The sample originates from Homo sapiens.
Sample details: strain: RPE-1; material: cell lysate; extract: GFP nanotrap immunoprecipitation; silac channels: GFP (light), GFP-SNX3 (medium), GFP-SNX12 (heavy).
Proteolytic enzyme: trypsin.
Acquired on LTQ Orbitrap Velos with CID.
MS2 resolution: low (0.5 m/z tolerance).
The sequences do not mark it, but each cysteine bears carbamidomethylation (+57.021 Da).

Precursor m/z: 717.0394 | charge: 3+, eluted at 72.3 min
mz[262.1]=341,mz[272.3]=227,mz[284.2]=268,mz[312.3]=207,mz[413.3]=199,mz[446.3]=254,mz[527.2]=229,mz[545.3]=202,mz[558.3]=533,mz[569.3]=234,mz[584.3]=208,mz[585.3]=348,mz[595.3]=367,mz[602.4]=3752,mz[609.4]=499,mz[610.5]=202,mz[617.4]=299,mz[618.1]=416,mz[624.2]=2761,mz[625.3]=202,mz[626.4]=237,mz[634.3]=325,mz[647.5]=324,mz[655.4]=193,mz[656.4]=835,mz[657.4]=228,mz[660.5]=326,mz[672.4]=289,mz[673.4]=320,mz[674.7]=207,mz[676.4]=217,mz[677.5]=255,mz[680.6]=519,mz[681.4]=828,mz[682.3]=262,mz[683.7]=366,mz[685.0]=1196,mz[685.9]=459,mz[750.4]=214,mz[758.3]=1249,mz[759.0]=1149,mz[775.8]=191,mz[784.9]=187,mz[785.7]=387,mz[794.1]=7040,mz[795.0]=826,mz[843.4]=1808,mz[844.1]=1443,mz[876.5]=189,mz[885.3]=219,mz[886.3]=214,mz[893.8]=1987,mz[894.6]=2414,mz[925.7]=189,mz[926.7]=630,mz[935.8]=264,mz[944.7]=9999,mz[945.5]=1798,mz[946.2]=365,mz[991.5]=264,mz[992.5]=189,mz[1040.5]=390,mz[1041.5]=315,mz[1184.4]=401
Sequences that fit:
* TCTTVAFTQVNSEDK[Label:2H(4)]GALAK[Label:2H(4)] (prob. 99%)
Formula: C90H141[2H]8N25O33S | Theoretical neutral mass: 2148.0972 Da | Share of listed intensity explained: 52% | Cleavages seen: 8 of 19 | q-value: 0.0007 | Observed mass: 2148.096 Da
What each peak is:
y_6 595.3
y_10 1040.5
y_13^2 +TQV 685.0
y_14^2 +F 758.3
y_15^2 +A 794.1
y_16^2 +V 843.4
y_17^2 +T 893.8
y_18^2 +T 944.7
b_2 +TC 262.1
y_18-H2O^3 624.2
b_5-H2O 545.3
y_10+i 1041.5